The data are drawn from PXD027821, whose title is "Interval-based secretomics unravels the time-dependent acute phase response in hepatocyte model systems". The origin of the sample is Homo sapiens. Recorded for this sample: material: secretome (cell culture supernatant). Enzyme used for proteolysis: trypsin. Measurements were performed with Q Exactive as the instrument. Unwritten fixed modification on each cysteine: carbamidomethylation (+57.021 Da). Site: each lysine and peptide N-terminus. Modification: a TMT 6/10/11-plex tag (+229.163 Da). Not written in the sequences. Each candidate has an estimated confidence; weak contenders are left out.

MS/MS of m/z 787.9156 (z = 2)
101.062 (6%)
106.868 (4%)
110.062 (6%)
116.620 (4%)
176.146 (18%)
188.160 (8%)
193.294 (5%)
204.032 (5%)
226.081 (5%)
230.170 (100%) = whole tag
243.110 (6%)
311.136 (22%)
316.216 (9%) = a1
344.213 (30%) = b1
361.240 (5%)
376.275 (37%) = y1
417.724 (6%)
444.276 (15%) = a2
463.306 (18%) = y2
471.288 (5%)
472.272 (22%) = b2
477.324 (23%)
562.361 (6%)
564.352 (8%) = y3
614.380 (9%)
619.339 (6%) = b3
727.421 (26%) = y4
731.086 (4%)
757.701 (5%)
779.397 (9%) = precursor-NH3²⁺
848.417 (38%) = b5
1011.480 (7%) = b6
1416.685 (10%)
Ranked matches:
1. NQFNDYTSK (0.99)
Molecular formula: C64[13C]8H109N15[15N]2O22
Theoretical neutral mass: 1573.8142 Da
Bonds covered: 7 of 8
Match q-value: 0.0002
Taxon: Homo sapiens
Order taken from the database: N4-D5